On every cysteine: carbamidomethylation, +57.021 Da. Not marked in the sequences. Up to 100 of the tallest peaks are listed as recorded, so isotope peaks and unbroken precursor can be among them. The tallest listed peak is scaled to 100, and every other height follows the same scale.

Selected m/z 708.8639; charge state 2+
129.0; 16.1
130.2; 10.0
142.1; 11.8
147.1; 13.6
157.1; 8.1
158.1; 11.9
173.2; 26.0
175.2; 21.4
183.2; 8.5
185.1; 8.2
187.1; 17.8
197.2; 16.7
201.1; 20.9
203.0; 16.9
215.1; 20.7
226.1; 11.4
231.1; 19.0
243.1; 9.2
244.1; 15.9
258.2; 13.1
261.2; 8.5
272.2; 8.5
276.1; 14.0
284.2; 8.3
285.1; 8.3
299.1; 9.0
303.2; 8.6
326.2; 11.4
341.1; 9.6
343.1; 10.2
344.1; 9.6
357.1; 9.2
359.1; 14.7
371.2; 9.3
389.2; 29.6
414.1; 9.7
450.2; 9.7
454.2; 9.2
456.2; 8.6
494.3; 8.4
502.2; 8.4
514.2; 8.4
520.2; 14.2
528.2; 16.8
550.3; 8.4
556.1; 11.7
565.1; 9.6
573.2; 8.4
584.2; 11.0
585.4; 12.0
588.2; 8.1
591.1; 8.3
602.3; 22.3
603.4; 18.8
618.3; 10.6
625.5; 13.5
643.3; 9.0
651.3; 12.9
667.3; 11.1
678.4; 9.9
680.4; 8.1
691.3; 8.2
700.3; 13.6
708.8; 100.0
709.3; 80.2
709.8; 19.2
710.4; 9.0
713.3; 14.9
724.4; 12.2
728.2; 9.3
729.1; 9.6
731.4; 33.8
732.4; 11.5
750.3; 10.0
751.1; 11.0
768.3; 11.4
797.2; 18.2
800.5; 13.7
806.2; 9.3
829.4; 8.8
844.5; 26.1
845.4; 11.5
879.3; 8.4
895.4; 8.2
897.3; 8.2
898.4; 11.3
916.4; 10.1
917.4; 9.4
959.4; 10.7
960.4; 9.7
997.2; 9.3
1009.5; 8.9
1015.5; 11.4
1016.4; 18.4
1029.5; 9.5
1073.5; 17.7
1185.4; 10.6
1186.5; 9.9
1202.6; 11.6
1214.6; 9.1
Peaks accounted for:
y1	147.1
y2	276.1
y3	389.2
y5	602.3
y6	731.4
y7	844.5
y8	959.4
y9	1073.5
y10	1202.6
b2	215.1
b5	573.2
y3-H2O	371.2
b5-NH3	556.1
a2	187.1
y6 isotope	732.4
y7 isotope	845.4
Shortlist: {"LTENDLENVLEK": "almost certain, 99%"}
PTMs: none; Monoisotopic mass: 1415.7144 Da; Precursor mass error: -0.8 ppm; Bonds covered: 9 of 11; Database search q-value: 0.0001; Measured neutral mass: 1415.713 Da

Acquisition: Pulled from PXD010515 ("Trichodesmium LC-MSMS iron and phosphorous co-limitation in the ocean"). In terms of species, the sample is from Trichodesmium erythraeum IMS101. Experimental condition: strain: IMS101. The digest was prepared with trypsin. Instrument for these spectra: Orbitrap Fusion. Fragments were measured at unit resolution, so match them within 0.5 m/z.